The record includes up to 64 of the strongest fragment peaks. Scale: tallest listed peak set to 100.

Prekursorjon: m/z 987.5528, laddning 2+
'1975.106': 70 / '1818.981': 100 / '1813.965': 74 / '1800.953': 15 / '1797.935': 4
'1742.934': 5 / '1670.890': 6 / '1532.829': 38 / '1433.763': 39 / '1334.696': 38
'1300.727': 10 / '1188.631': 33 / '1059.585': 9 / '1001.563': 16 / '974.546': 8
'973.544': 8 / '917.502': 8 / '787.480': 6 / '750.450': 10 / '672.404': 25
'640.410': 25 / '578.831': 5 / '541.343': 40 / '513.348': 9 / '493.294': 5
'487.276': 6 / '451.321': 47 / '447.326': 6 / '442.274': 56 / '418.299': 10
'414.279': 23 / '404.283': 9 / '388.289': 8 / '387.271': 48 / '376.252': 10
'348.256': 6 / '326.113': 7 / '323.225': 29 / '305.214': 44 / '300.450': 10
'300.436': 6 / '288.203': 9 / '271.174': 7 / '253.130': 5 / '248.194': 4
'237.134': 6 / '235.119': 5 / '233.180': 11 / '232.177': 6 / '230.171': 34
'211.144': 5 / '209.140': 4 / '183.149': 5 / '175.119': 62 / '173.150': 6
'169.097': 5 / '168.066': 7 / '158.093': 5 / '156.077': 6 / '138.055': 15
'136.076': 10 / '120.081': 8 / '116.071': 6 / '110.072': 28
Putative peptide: [TMTpro]-HVVFGEVTEGLDVLR
Est. probability: 99%
Modified residues: a TMTpro tag on the N-terminus
Elemental formula: C83[13C]7H145N21[15N]2O26
Share of listed intensity explained: 46%
From protein: Peptidyl-prolyl cis-trans isomerase E (PPIE, Q9UNP9)
Species: Homo sapiens
Observed mass: 1973.091 Da
Fragment annotation: 110.072 = immonium H, 120.081 = immonium F, 158.093 = y1-NH3, 175.119 = y1, 271.174 = y2-NH3, 288.203 = y2, 305.214 = tag ion, 387.271 = y3, 414.279 = a1, 442.274 = b1, 513.348 = a2, 541.343 = b2, 640.410 = b3, 672.404 = y6, 787.480 = b4, 973.544 = b6, 974.546 = b6 13C, 1001.563 = y9, 1334.696 = y12, 1433.763 = y13, 1532.829 = y14

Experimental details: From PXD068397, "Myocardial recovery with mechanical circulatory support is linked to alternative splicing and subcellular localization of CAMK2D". Origin (species): Homo sapiens. Peptides were generated by digestion with trypsin. The instrument used was Q Exactive HF-X. Charge deconvolution was applied to those fragments whose charge was readable.